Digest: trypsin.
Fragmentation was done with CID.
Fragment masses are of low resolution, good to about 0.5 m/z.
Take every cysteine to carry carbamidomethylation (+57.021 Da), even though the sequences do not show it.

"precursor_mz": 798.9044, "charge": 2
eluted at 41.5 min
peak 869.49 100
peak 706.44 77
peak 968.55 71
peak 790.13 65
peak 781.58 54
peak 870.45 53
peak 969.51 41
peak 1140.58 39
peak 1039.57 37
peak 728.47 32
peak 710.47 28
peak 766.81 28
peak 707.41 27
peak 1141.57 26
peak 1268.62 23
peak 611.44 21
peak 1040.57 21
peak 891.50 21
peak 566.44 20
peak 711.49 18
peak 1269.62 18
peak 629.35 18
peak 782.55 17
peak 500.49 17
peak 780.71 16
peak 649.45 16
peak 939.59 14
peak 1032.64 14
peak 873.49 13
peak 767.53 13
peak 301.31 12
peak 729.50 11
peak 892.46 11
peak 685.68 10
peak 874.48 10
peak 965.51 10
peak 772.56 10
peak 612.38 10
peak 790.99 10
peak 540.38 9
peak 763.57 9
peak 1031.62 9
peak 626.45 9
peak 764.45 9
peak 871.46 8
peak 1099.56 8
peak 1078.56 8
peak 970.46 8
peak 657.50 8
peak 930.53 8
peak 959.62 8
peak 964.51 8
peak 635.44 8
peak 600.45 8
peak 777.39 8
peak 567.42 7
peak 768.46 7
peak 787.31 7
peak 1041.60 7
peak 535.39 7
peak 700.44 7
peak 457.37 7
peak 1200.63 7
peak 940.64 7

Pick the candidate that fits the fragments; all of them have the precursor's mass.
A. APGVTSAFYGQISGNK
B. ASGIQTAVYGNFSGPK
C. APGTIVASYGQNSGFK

B, sequence ASGIQTAVYGNFSGPK. The b and y ions that match come to 1 for A, 14 for B and 2 for C.

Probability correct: 0.99
Marked peaks: 301.31 -> y3, 457.37 -> b5, 535.39 -> y5, 540.38 -> b6-H2O, 611.44 -> b7-H2O, 629.35 -> b7, 649.45 -> y6, 700.44 -> a8, 706.44 -> y7, 707.41 -> y7 M+1, 710.47 -> b8-H2O, 728.47 -> b8, 729.50 -> b8 M+1, 763.57 -> y15++, 790.13 -> parent-H2O++, 869.49 -> y8, 870.45 -> y8 M+1, 873.49 -> b9-H2O, 891.50 -> b9, 892.46 -> b9 M+1, 930.53 -> b10-H2O, 968.55 -> y9, 969.51 -> y9 M+1, 1039.57 -> y10, 1040.57 -> y10 M+1, 1140.58 -> y11, 1141.57 -> y11 M+1, 1268.62 -> y12, 1269.62 -> y12 M+1